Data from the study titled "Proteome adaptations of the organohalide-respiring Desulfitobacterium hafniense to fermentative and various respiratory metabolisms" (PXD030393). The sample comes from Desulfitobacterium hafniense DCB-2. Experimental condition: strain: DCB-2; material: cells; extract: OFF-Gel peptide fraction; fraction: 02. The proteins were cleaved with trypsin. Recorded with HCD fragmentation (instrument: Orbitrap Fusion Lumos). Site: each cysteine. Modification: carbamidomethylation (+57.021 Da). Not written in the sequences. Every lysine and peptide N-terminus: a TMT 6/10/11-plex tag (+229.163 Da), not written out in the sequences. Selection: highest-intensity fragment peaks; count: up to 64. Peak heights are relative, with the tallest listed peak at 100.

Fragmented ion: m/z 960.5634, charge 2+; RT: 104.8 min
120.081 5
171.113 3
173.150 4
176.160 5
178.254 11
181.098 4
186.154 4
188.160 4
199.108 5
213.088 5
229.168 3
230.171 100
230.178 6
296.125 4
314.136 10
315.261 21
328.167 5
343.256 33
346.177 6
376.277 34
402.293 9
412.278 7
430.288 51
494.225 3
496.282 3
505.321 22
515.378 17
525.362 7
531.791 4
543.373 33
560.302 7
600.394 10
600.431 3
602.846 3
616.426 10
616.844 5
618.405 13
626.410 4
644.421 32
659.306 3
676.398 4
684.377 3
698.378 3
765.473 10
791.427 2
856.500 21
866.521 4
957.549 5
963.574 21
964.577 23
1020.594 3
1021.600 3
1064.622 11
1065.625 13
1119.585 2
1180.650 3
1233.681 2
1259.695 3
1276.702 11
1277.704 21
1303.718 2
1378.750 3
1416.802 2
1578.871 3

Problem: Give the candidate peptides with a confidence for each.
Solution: {"LSLTPDTPTFIEK": "confident"}

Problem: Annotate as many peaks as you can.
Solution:
| m/z | ion |
|---|---|
| 120.08 | imm. F |
| 171.11 | int TP-CO |
| 181.10 | int TP-H2O |
| 199.11 | int TP |
| 213.09 | int PD |
| 230.17 | intact tag |
| 296.13 | int TPD-H2O |
| 314.14 | int TPD |
| 315.26 | a1 |
| 328.17 | int PTF-H2O |
| 343.26 | b1 |
| 346.18 | int PTF |
| 376.28 | y1 |
| 402.29 | a2 |
| 412.28 | b2-H2O |
| 430.29 | b2 |
| 505.32 | y2 |
| 515.38 | a3 |
| 525.36 | b3-H2O |
| 543.37 | b3 |
| 600.39 | y3-H2O |
| 616.43 | a4 |
| 618.41 | y3 |
| 626.41 | b4-H2O |
| 644.42 | b4 |
| 659.31 | int PDTPTF |
| 765.47 | y4 |
| 856.50 | b6 |
| 866.52 | y5 |
| 957.55 | b7 |
| 963.57 | y6 |
| 964.58 | y6 isotope |
| 1064.62 | y7 |
| 1065.63 | y7 isotope |
| 1276.70 | y9 |